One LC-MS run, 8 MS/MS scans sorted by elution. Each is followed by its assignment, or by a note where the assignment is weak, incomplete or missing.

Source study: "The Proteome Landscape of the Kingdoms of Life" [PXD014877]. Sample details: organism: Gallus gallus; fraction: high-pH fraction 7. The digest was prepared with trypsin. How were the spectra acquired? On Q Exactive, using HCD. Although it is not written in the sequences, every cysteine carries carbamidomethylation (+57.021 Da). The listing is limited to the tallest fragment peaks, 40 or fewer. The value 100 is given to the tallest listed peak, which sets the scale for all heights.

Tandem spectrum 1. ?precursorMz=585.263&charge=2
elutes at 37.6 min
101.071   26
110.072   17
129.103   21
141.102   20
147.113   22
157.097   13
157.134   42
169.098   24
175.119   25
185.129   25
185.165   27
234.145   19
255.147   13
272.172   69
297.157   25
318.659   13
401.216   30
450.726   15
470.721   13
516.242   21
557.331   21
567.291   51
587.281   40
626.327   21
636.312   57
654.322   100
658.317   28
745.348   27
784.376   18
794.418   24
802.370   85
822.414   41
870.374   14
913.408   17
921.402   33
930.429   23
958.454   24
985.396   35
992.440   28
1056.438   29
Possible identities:
  IADDM[Oxidation]M[Oxidation]NLSK (high)
Order not fixed by the main ion series: D4-L8
Fragment matches: y1 (147.113) | y2 (234.145) | y7 (870.374) | y8 (985.396) | y9 (1056.438) | b2 (185.129) | y1-H2O (129.103) | y8-CH4SO (921.402) | y9-CH4SO (992.440) | a2 (157.134)

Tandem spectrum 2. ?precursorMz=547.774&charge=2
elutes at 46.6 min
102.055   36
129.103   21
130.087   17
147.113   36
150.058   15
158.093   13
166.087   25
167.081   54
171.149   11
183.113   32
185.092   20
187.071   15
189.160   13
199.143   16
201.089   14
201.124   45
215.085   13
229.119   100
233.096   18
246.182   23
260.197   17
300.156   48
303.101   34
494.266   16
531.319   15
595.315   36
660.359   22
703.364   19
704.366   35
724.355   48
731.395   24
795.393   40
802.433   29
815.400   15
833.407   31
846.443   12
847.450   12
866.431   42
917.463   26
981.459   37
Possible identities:
  LDAAETTM[Oxidation]VK (high)
Order not fixed by the main ion series: T7-M8
Fragment matches: y1 (147.113) | y2 (246.182) | y4 (494.266) | y5 (595.315) | y6 (724.355) | y7 (795.393) | y8 (866.431) | y9 (981.459) | b2 (229.119) | b3 (300.156) | y1-H2O (129.103) | y1-NH3 (130.087) | y5-CH4SO (531.319) | y6-CH4SO (660.359) | y7-CH4SO (731.395) | y8-CH4SO (802.433) | y9-CH4SO (917.463) | a2 (201.124) | int DA (187.071) | int AE (201.089) | imm. E (102.055)

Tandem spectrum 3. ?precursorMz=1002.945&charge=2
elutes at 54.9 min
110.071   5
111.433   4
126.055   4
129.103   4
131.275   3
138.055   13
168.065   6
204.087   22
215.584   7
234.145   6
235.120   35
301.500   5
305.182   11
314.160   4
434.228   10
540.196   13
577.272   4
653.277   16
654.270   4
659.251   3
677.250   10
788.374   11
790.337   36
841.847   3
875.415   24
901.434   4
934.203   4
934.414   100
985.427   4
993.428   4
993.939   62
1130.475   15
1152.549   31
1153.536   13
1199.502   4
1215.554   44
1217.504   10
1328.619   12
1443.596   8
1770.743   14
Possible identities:
  HPPDDDIPQDSPEQEASK (low)
  HPPDDDLPQDSPEQEASK (low)
The sequence fits with Ile and with Leu.
Fragment matches, taking the likeliest candidate: y2 (234.145) | y3 (305.182) | y4 (434.228) | y7 (788.374) | y8 (875.415) | y11 (1215.554) | y12 (1328.619) | y16 (1770.743) | y17++ (934.414) | b2 (235.120) | b6 (677.250) | b7 (790.337) | b10 (1130.475) | b11 (1217.504) | b13 (1443.596) | y1-H2O (129.103) | b3-H2O (314.160) | b6-H2O (659.251) | b11-H2O (1199.502) | b15-H2O++ (841.847) | precursor-H2O++ (993.939) | int PPDDD (540.196) | int PPDDDI (653.277) | int PQDSPE (654.270) | imm. H (110.071)

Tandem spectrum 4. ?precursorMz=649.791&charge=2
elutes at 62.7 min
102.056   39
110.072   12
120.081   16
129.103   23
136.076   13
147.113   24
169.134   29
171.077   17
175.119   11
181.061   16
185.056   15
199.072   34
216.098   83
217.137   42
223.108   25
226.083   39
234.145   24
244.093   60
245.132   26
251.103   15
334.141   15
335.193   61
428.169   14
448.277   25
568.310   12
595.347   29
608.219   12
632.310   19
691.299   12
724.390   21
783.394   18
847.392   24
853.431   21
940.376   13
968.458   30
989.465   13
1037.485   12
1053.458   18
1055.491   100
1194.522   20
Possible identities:
  NESDEEFITSK (high)
Order not fixed by the main ion series: N1-E2
Fragment matches: y1 (147.113) | y2 (234.145) | y3 (335.193) | y4 (448.277) | y5 (595.347) | y6 (724.390) | y7 (853.431) | y8 (968.458) | y9 (1055.491) | b2 (244.093) | y1-H2O (129.103) | y9-H2O (1037.485) | b2-H2O (226.083) | a2 (216.098) | imm. E (102.056) | imm. F (120.081)

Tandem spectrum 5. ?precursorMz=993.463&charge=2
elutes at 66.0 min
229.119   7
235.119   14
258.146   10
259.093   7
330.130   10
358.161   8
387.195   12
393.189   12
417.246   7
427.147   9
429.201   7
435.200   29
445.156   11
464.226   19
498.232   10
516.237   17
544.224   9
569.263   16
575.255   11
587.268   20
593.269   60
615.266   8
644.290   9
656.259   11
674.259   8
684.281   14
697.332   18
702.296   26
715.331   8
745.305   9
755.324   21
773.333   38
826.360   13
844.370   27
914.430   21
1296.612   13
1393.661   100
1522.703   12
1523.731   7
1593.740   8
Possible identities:
  SAPHAEPPPSGAEEPDLER (fairly high)
Order not fixed by the main ion series: S1-A2, P3-H4, P8-D16, L17-R19
Fragment matches: y3 (417.246) | y12 (1296.612) | y13 (1393.661) | y13++ (697.332) | y14 (1522.703) | y15 (1593.740) | y17++ (914.430) | b4 (393.189) | b5 (464.226) | b6 (593.269) | b6-H2O (575.255) | int DL (229.119) | int PH (235.119) | int EE (259.093) | int AEE (330.130) | int DLE (358.161) | int PHAE (435.200)

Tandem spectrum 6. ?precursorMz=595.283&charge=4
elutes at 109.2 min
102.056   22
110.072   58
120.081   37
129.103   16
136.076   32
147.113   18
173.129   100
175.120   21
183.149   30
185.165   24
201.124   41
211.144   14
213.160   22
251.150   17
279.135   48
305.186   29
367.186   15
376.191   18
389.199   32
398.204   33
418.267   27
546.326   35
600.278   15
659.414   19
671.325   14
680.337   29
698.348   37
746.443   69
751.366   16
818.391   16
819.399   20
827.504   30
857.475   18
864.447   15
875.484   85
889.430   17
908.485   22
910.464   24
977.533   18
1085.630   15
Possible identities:
  HFVSEYTPIDSNVAFSANSHR (fairly high)
Order not fixed by the main ion series: H1-E5, Y6-V13, S16-H20
Fragment matches: y1 (175.120) | y6 (671.325) | y7 (818.391) | y8 (889.430) | b5 (600.278) | imm. E (102.056) | imm. H (110.072) | imm. F (120.081) | imm. Y (136.076)

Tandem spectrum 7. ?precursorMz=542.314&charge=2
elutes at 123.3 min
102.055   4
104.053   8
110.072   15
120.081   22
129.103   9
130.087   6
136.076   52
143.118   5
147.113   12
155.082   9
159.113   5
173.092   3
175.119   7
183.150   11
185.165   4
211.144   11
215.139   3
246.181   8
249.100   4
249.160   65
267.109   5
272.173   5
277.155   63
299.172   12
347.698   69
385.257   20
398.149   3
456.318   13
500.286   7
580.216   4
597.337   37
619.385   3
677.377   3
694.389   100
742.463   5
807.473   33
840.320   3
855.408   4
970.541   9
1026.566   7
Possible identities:
  IYLPPDLPR (high)
Order not fixed by the main ion series: none
Fragment matches: y1 (175.119) | y2 (272.173) | y3 (385.257) | y4 (500.286) | y5 (597.337) | y5++ (299.172) | y6 (694.389) | y6++ (347.698) | y7 (807.473) | y8 (970.541) | b2 (277.155) | a2 (249.160) | int LP-CO (183.150) | int LP (211.144) | imm. Y (136.076)

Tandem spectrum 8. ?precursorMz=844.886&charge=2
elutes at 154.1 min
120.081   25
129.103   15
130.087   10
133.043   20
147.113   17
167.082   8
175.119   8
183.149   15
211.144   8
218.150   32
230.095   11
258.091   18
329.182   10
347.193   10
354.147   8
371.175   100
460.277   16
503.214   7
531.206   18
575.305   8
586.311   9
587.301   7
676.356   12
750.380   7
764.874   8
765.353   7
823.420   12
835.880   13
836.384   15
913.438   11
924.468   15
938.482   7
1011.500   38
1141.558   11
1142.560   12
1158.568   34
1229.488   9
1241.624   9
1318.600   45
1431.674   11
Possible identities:
  CPICFSTFTDLEAK (high)
Order not fixed by the main ion series: none
Fragment matches: y1 (147.113) | y2 (218.150) | y3 (347.193) | y4 (460.277) | y5 (575.305) | y6 (676.356) | y7 (823.420) | y8 (924.468) | y9 (1011.500) | y10 (1158.568) | y11 (1318.600) | y12 (1431.674) | y13++ (764.874) | b2 (258.091) | b3 (371.175) | b4 (531.206) | b10 (1229.488) | y1-H2O (129.103) | y1-NH3 (130.087) | y3-H2O (329.182) | a1 (133.043) | a2 (230.095) | a4 (503.214) | precursor-H2O++ (835.880) | int PI-CO (183.149) | int PI (211.144) | imm. F (120.081) | precursor-H2O++ 13C (836.384)